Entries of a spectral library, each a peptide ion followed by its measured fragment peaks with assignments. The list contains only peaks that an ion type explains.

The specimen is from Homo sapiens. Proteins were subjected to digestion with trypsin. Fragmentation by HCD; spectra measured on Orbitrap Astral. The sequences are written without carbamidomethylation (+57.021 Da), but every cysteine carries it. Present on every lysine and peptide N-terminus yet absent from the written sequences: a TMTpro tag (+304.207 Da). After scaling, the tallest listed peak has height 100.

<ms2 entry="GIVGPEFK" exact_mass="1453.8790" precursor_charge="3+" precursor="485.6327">
<Mz>120.080 155.081 157.098 199.107 227.101 249.122 277.118 284.123 299.698 305.213 334.240 362.235 412.745 441.255 447.325 451.319 475.319 479.631 546.393 574.385 598.387 631.409 709.421 727.428 824.485 829.508 857.497</Mz>
<intensity>35 25 2 21 32 3 2 8 2 10 4 47 5 3 33 95 84 3 18 39 100 80 23 44 4 4 12</intensity>
<assignment>"F immonium" "int GP" "int VG" "int PE-CO" "int PE" "int EF-CO" "int EF" "int GPE" "y(2)^2" "tag ion" "a(1)" "b(1)" "y(4)^2" "y(5)^2" "a(2)" "y(1)" "b(2)" "parent-H2O^3" "a(3)" "b(3)" "y(2)" "b(4)" "y(3)-H2O" "y(3)" "y(4)" "a(6)" "b(6)"</assignment>
</ms2>
Probability correct: 99%

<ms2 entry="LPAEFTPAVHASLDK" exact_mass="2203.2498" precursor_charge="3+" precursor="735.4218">
<Mz>110.071 120.080 141.102 169.097 181.108 209.103 237.135 268.166 270.145 298.139 305.213 390.302 417.213 418.298 451.321 476.261 478.778 487.783 537.313 546.254 566.346 586.388 621.367 679.430 684.388 715.431 719.905 748.452 766.460 819.486 837.500 862.501 893.987 935.557 945.542 963.544 974.557 1073.624 1131.642 1230.709 1241.723</Mz>
<intensity>100 40 8 26 4 22 10 5 6 9 19 23 4 94 30 8 10 16 7 4 29 15 12 14 11 40 6 3 43 6 36 26 5 4 5 42 22 9 14 13 10</intensity>
<assignment>"H immonium" "F immonium" "int PA-CO" "int PA" "int HA-CO" "int HA" "int VH" "int PAV" "int TPA" "int PAE" "tag ion" "a(1)" "int FTPA" "b(1)" "y(1)" "int PAVHA" "y(6)-H2O^2" "y(6)^2" "y(7)^2" "int PAEFT" "y(2)" "b(3)" "y(9)^2" "y(3)" "b(10)^2" "b(4)" "b(11)^2" "y(4)-H2O" "y(4)" "y(5)-H2O" "y(5)" "b(5)" "y(14)^2" "a(6)" "b(6)-H2O" "b(6)" "y(6)" "y(7)" "b(8)" "b(9)" "y(9)"</assignment>
</ms2>
Probability correct: 99%